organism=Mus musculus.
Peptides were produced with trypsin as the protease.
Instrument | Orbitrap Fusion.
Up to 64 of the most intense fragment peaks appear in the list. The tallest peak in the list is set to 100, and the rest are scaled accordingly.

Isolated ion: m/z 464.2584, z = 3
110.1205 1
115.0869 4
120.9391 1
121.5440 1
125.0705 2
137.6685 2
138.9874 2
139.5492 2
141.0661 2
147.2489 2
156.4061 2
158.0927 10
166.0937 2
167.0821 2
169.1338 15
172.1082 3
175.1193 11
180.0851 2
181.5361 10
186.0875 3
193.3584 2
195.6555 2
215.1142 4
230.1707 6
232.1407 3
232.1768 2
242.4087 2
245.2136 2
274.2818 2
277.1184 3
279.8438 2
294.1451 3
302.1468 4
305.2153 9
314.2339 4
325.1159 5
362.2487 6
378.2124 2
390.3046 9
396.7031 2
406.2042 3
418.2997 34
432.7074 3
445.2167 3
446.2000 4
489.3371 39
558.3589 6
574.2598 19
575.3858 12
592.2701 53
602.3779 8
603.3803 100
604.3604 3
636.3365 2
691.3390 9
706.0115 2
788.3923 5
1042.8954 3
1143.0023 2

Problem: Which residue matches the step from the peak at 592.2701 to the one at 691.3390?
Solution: Subtraction gives 99.0689, which matches the residue mass of valine (V) (99.0684).

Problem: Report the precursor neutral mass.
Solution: Multiplying (m/z − 1.00728) by 3 gives a neutral mass of 1389.753 Da.

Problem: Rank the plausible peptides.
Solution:
- [TMTpro]-IANPVEGSSGR: 99%

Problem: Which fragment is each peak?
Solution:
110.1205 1 unassigned
115.0869 4 unassigned
120.9391 1 unassigned
121.5440 1 unassigned
125.0705 2 unassigned
137.6685 2 unassigned
138.9874 2 unassigned
139.5492 2 unassigned
141.0661 2 unassigned
147.2489 2 unassigned
156.4061 2 unassigned
158.0927 10 y1-NH3
166.0937 2 unassigned
167.0821 2 unassigned
169.1338 15 unassigned
172.1082 3 unassigned
175.1193 11 y1
180.0851 2 unassigned
181.5361 10 unassigned
186.0875 3 int. AN
193.3584 2 unassigned
195.6555 2 unassigned
215.1142 4 y2-NH3
230.1707 6 unassigned
232.1407 3 y2
232.1768 2 unassigned
242.4087 2 unassigned
245.2136 2 unassigned
274.2818 2 unassigned
277.1184 3 unassigned
279.8438 2 unassigned
294.1451 3 unassigned
302.1468 4 y3-NH3
305.2153 9 cleaved tag
314.2339 4 unassigned
325.1159 5 unassigned
362.2487 6 unassigned
378.2124 2 unassigned
390.3046 9 a1
396.7031 2 unassigned
406.2042 3 y4
418.2997 34 b1
432.7074 3 unassigned
445.2167 3 y5-H2O
446.2000 4 y5-NH3
489.3371 39 b2
558.3589 6 unassigned
574.2598 19 y6-H2O
575.3858 12 a3
592.2701 53 y6
602.3779 8 unassigned
603.3803 100 b3
604.3604 3 unassigned
636.3365 2 unassigned
691.3390 9 y7
706.0115 2 unassigned
788.3923 5 y8
1042.8954 3 unassigned
1143.0023 2 unassigned

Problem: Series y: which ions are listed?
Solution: y1, y2, y4, y6, y7 and y8.